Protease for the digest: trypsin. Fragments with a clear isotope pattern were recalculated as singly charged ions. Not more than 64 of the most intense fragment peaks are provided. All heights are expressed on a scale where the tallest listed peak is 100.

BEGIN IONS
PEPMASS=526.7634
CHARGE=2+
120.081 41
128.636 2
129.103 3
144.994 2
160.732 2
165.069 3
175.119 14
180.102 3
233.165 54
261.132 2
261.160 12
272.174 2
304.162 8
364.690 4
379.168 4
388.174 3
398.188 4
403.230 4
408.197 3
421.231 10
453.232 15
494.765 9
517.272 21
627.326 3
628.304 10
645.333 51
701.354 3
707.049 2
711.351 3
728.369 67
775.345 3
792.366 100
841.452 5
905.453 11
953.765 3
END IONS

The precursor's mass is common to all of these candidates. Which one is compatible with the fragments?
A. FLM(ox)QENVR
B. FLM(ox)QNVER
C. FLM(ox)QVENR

It is B, FLM(ox)QNVER. Count of matched b and y ions: 8 for A, 10 for B and 8 for C.

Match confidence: 99%
Fragment ions: 120.08 -> imm(F) | 175.12 -> y1 | 233.17 -> a2 | 261.16 -> b2 | 304.16 -> y2 | 388.17 -> y6-NH3++ | 403.23 -> y3 | 408.20 -> b3 | 421.23 -> y7-CH4SO++ | 453.23 -> y7++ | 494.77 -> precursor-CH4SO++ | 517.27 -> y4 | 627.33 -> y5-H2O | 628.30 -> y5-NH3 | 645.33 -> y5 | 728.37 -> y6-CH4SO | 775.35 -> y6-NH3 | 792.37 -> y6 | 841.45 -> y7-CH4SO | 905.45 -> y7